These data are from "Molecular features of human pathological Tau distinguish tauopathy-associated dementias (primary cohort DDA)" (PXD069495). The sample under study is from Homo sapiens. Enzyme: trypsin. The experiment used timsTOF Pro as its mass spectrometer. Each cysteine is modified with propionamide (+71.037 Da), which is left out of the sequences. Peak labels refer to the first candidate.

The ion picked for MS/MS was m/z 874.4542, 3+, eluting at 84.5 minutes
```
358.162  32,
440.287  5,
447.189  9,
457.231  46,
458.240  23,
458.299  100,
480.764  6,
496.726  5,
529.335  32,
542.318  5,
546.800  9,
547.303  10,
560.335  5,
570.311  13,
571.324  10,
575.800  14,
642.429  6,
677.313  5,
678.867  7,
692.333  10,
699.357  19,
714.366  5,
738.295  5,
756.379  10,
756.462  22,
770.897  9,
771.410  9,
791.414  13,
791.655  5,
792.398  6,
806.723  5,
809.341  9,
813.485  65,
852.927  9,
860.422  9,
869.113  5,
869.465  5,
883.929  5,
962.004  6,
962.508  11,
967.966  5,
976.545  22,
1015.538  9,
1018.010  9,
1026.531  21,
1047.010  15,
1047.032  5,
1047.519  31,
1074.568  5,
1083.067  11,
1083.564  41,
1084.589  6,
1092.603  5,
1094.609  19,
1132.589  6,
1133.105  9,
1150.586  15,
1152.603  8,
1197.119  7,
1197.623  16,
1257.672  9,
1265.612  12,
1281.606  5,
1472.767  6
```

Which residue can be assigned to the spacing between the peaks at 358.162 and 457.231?
A residue mass of 99.068, that of valine (V), matches the observed gap of 99.069.

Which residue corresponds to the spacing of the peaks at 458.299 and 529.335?
The match is alanine (A): gap 71.036, residue mass 71.037.

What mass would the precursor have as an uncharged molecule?
The neutral mass is 2620.341 Da, from (m/z − 1.00728) × 3.

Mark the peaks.
* 458.299 = y4
* 813.485 = y8
* 457.231 = b4
* 529.335 = y5
* 358.162 = b3
* 1047.519 = b18 2+ 13C
* 976.545 = y9
* 756.462 = y7
* 1026.531 = y18 2+
* 699.357 = b6
* 1094.609 = b10
* 1197.623 = y21 2+ 13C
* 1150.586 = y10
* 1047.010 = b18 2+
* 575.800 = y10 2+
* 570.311 = b5
* 1265.612 = y11
* 1083.067 = y19 2+
* 962.508 = y17 2+ 13C
* 756.379 = b7
* 1018.010 = y18-NH3 2+
* 1257.672 = b11
* 1197.119 = y21 2+
* 678.867 = b12 2+
* 642.429 = y6
* 1132.589 = y20 2+
* 962.004 = y17 2+
* 1074.568 = y19-NH3 2+
* 542.318 = a5
* 440.287 = y4-H2O

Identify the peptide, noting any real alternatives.
DIEVLEGKPIYVDCYGNLAPLTK
Estimated confidence: confident, 99%
Next best: -

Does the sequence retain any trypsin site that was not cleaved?
None present.

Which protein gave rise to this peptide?
Ankyrin-3 (ANK3, Q12955), residues 1356 to 1378.

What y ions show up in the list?
y4, y5, y6, y7, y8, y9, y10, y11, y17, y18, y19, y20 and y21.

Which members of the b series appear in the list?
b3, b4, b5, b6, b7, b10, b11, b12 and b18.